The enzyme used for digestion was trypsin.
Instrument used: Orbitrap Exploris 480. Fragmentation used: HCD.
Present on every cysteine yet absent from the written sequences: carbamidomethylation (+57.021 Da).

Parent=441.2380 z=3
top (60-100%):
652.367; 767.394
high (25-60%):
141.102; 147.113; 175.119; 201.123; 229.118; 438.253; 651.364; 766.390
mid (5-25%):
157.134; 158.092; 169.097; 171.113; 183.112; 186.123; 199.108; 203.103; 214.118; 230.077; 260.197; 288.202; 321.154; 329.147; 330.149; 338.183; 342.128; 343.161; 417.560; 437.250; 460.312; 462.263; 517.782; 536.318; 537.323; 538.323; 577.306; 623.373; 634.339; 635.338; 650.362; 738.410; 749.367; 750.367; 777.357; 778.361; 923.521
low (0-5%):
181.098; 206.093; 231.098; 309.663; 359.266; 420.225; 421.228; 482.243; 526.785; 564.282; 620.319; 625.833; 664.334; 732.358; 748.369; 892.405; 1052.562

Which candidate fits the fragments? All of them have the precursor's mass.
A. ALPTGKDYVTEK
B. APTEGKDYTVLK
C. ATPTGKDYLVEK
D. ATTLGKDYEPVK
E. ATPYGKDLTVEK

Answer: B
Matched b and y fragment ions: 2 for A, 13 for B, 6 for C, 4 for D and 5 for E.

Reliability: 99%
Fragment ions:
- a(2), 141.102
- y(1), 147.113
- b(2), 169.097
- y(2), 260.197
- y(3), 359.266
- y(11)³⁺, 417.560
- y(4), 460.312
- y(8)²⁺, 462.263
- y(9)-H2O²⁺, 517.782
- y(9)²⁺, 526.785
- y(10)²⁺, 577.306
- y(5), 623.373
- y(11)²⁺, 625.833
- y(6), 738.410
- y(8), 923.521
- y(9), 1052.562